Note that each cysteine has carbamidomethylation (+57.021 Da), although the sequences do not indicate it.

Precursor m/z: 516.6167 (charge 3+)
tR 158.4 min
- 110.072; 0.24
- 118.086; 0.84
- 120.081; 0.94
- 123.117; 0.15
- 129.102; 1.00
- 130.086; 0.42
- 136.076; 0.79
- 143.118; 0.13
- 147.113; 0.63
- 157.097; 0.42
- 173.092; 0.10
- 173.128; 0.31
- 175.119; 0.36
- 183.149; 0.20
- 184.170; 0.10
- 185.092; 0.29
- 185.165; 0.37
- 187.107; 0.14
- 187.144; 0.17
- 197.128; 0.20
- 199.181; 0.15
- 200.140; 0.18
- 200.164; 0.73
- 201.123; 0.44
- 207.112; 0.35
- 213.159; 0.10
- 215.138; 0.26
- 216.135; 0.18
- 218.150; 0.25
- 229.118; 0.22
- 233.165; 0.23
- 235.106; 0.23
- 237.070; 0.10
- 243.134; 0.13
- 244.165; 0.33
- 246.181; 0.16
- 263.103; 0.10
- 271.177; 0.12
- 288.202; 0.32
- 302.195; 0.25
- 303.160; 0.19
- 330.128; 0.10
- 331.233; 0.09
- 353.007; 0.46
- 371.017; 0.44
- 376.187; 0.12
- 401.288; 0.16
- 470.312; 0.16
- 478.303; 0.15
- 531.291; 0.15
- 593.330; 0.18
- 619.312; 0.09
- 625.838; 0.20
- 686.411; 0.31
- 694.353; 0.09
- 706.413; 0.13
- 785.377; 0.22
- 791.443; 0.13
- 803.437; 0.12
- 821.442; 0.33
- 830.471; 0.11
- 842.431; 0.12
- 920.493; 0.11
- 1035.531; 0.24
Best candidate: SPISKDVDLDFLAK [very high, 99%]
Modified residues: none
Theoretical neutral mass: 1546.8243 Da
Precursor error: +2.6 ppm
Explained intensity: 37%
Protein's organism: Danio rerio
Residues the ladder does not order: S1-P2, S4-K5, D6-V7
Fragment assignments: 129.10 (y1-H2O), 120.08 (Imm-F), 147.11 (y1), 201.12 (y2-NH3), 130.09 (y1-NH3), 157.10 (a2), 821.44 (y7), 185.09 (b2), 218.15 (y2), 1035.53 (y9), 625.84 (y11(2+)), 593.33 (y5), 200.14 (y2-H2O), 478.30 (y4), 706.41 (y6), 842.43 (b8), 803.44 (y7-H2O), 376.19 (LDF internal), 330.13 (DVD internal), 331.23 (y3)

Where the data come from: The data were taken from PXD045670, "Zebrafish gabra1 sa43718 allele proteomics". The sample was sourced from Danio rerio. Conditions of this sample: material: whole brain homogenate. Digestion was done with trypsin. Spectra were acquired on Q Exactive.